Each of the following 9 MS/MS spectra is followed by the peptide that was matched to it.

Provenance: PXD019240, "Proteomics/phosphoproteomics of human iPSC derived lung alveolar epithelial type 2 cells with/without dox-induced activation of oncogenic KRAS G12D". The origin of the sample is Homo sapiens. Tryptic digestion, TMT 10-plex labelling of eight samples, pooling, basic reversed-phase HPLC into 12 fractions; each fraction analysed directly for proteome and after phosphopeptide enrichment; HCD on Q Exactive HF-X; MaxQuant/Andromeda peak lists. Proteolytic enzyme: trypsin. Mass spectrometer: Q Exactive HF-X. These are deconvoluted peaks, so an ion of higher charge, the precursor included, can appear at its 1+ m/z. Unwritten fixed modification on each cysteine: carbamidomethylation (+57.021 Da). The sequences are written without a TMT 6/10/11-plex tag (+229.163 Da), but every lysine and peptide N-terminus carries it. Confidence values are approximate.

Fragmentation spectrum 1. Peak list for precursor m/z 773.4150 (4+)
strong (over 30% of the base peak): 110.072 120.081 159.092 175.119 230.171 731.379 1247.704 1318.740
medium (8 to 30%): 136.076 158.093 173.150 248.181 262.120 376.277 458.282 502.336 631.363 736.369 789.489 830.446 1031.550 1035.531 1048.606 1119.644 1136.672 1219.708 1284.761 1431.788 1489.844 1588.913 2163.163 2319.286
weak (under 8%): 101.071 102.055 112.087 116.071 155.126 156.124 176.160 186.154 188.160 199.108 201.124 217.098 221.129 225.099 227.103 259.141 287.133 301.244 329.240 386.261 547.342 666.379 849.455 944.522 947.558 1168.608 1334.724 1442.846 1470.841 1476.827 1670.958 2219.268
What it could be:
  SKDSATAQAWFSAIHSNVNDLLTR	90%
Source protein: Beta-1-syntrophin (SNTB1, Q13884) | Residues the ladder does not order: S1-D3, S4-A5, W10-I14, N17-D20, L21-T23
Peaks accounted for:
Q immonium 101.071
H immonium 110.072
R-17 immonium 112.087
F immonium 120.081
y1-17 158.093
W immonium 159.092
y1 175.119
int HS 225.099
cleaved tag 230.171
y2-17 259.141
y4 502.336
int KDSA 631.363
b3 789.489
y8 944.522
b5 947.558
y9 1031.550
b6 1048.606
b7 1119.644
y10 1168.608
a8 1219.708
b8 1247.704
b9 1318.740
y12-18 1334.724

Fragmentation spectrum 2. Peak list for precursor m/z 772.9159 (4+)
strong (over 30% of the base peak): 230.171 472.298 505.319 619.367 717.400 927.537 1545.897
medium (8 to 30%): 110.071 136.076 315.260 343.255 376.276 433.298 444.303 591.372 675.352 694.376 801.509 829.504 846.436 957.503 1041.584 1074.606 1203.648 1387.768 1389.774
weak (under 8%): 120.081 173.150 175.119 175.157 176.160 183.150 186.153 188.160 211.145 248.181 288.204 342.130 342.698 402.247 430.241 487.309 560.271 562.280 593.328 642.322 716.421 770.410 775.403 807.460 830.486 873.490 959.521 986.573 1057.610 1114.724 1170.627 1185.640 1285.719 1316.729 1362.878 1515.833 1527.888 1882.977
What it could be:
  TTNEVVLAVEFHPTDANTIITCGK	90%
Source protein: Echinoderm microtubule-associated protein-like 4 (EML4, Q9HC35) | Residues the ladder does not order: T1-E4, V9-E10, F11-D15, A16-I19
Peaks accounted for:
H immonium 110.071
F immonium 120.081
cleaved tag 230.171
y1 376.276
y2 433.298
y3 593.328
b4 675.352
y4 694.376
y5 807.460
b6 873.490
b7 986.573
b8 1057.610
b10 1285.719
b15 1882.977

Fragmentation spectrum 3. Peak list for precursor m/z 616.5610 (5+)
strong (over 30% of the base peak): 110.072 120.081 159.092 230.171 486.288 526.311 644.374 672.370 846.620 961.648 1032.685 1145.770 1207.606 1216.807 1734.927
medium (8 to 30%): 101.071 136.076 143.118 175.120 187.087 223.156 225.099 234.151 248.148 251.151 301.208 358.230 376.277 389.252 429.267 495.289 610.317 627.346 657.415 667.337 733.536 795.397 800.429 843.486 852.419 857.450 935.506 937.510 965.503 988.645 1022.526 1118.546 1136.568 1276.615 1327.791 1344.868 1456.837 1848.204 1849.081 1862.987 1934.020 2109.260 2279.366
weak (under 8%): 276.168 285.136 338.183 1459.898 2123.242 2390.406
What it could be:
  AQGWQGLKEYDQALADLKK	99%
Source protein: Peptidyl-prolyl cis-trans isomerase D (PPID, Q08752) | Residues the ladder does not order: none
Peaks accounted for:
Q immonium 101.071
Y immonium 136.076
W immonium 159.092
cleaved tag 230.171
b1 301.208
y1 376.277
b2 429.267
b3 486.288
a4 644.374
int GLKE 657.415
b4 672.370
y2 733.536
b5 800.429
y3 846.620
b6 857.450
y4 961.648
y5 1032.685
y6 1145.770
y7 1216.807
b8 1327.791
y8 1344.868
b9 1456.837
y9 1459.898
b11 1734.927
b12 1862.987
b13 1934.020
y12 2109.260
y14 2279.366
y15-17 2390.406

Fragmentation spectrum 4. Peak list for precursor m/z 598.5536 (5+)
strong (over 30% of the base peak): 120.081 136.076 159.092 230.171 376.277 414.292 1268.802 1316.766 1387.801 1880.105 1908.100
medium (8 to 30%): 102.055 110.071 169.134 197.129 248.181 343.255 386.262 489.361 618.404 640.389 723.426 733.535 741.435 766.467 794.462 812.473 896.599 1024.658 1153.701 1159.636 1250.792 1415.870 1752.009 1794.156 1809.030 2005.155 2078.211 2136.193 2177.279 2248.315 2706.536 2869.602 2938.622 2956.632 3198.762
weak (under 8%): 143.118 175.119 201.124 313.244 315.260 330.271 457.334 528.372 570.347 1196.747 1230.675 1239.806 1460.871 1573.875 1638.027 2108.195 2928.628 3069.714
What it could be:
  IAPETAVKFWAYEQYKK	99%
Source protein: Mitochondrial adenyl nucleotide antiporter SLC25A24 (SLC25A24, Q6NUK1) | Residues the ladder does not order: P3-E4
Peaks accounted for:
E immonium 102.055
F immonium 120.081
Y immonium 136.076
W immonium 159.092
cleaved tag 230.171
a1 315.260
b1 343.255
y1 376.277
b2 414.292
int VK 457.334
int AVK 528.372
b4 640.389
b5-18 723.426
y2 733.535
b5 741.435
b6-18 794.462
b6 812.473
y3 896.599
y4 1024.658
y5 1153.701
b8-18 1250.792
b8 1268.802
y6 1316.766
y7 1387.801
b9 1415.870
y8 1573.875
y10 2078.211
y11 2177.279
y12 2248.315

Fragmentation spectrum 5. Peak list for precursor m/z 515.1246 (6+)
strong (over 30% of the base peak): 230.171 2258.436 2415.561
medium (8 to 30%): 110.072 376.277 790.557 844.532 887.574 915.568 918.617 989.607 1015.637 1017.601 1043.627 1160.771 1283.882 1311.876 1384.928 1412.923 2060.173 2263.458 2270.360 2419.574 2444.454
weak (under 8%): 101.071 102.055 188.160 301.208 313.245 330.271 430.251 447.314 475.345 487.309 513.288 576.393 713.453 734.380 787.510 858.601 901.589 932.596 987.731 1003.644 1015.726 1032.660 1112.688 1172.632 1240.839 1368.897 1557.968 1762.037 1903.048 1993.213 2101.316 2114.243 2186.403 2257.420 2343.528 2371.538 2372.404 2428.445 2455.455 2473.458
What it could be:
  AETEKPANQKEPTTCHTVK	90%
Source protein: Probable RNA-binding protein 19 (RBM19, Q9Y4C8) | Residues the ladder does not order: T3-K5, P6-E11, P12-C15
Peaks accounted for:
Q immonium 101.071
E immonium 102.055
H immonium 110.072
cleaved tag 230.171
b1 301.208
y1 376.277
b2 430.251
y2 475.345
b3-18 513.288
y3 576.393
y4 713.453
a5 989.607
b5 1017.601
y8 1172.632

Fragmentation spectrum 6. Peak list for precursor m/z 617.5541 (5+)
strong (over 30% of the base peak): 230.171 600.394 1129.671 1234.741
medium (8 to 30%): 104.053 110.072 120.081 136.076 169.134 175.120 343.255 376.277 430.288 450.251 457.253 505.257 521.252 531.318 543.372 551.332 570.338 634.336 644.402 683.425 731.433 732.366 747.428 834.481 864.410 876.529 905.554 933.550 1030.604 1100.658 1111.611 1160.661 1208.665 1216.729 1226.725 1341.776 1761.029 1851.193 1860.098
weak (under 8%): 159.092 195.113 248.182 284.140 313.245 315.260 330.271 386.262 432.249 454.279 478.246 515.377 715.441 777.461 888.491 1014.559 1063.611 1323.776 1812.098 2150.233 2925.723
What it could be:
  ISLGM[Oxidation]PVGPNAHKVPPPWLIAMQR	90%
Source protein: Splicing factor 3B subunit 2 (SF3B2, Q13435) | Residues the ladder does not order: P6-V14, P17-I20, A21-Q23
Peaks accounted for:
M immonium 104.053
H immonium 110.072
W immonium 159.092
y1 175.120
cleaved tag 230.171
a1 315.260
b1 343.255
b2 430.288
int PPPW 478.246
y4 505.257
a3 515.377
b3 543.372
b4 600.394
b5 747.428
int PNAHK 777.461
int PNAHKV 876.529
y8 1014.559
y9 1111.611
y19-17(2+) 1160.661
y10 1208.665
b14-64 1812.098
b17-17 2150.233

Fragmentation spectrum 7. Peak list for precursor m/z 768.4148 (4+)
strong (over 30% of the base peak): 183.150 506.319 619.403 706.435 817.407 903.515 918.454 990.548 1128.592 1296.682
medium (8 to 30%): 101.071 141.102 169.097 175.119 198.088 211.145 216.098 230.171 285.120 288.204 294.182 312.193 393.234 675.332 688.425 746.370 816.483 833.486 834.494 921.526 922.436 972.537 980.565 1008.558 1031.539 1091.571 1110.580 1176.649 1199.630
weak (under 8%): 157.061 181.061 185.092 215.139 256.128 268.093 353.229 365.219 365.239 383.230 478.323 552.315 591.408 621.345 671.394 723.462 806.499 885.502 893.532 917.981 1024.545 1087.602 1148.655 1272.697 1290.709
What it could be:
  LYDEGDPSEKLELVTGTNVYITR	90%
Source protein: Nucleus accumbens-associated protein 1 (NACC1, Q96RE7) | Residues the ladder does not order: L1-Y2, E4-D6, P7-E12, L13-V14, T15-V19, Y20-T22
Peaks accounted for:
y1 175.119
cleaved tag 230.171
a2 478.323
b2 506.319
y4 552.315
b3 621.345
b12(2+) 917.981
b6 922.436
y9 1024.545

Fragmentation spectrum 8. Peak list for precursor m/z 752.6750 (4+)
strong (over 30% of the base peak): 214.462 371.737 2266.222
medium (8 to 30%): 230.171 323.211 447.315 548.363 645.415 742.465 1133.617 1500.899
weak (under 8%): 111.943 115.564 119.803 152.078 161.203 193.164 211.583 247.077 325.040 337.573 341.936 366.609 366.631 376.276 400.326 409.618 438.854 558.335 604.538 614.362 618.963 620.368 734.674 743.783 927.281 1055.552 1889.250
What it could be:
  ETGKPKGDATVSYEDPPTAK	90%
Source protein: RNA-binding protein EWS (EWSR1, Q01844) | Residues the ladder does not order: E1-D8, A9-T10, V11-S12, Y13-D15
Peaks accounted for:
cleaved tag 230.171
y4(2+) 323.211
y5(2+) 371.737
y1 376.276
y2 447.315
y3 548.363
b10(3+) 558.335
b12(3+) 620.368
y4 645.415
y5 742.465
b15(2+) 1133.617
b8 1500.899
b15 2266.222

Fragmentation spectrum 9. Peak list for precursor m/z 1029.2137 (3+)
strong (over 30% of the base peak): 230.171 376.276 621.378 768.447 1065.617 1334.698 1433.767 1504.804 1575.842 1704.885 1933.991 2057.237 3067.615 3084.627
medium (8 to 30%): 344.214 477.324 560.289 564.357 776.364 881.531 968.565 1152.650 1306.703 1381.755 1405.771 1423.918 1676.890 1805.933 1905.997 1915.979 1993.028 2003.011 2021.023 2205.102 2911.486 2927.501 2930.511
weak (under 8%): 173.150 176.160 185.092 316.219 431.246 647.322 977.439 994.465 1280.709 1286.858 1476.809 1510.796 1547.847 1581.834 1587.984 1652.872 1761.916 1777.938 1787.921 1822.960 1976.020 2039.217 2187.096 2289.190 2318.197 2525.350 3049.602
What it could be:
  NSESESNKVAAETQSPSLFGSTK	99%
Source protein: Nuclear pore complex protein Nup50 (NUP50, Q9UKX7) | Residues the ladder does not order: S6-N7
Peaks accounted for:
int SP 185.092
cleaved tag 230.171
a1 316.219
b1 344.214
y1 376.276
b2 431.246
y2 477.324
b3 560.289
y3 564.357
y4 621.378
b4 647.322
y5 768.447
b5 776.364
y6 881.531
y7 968.565
b7 977.439
y8 1065.617
y9 1152.650
y10 1280.709
a8 1306.703
b8 1334.698
y11 1381.755
a9 1405.771
b9 1433.767
a10 1476.809
b10 1504.804
y12 1510.796
a11 1547.847
b11 1575.842
y13 1581.834
y14 1652.872
a12 1676.890
b12 1704.885
a13 1777.938
b13-18 1787.921
b13 1805.933
a14 1905.997
b14-18 1915.979
b14 1933.991
a15 1993.028
b15-18 2003.011
b15 2021.023
b17-18 2187.096
b17 2205.102
b18 2318.197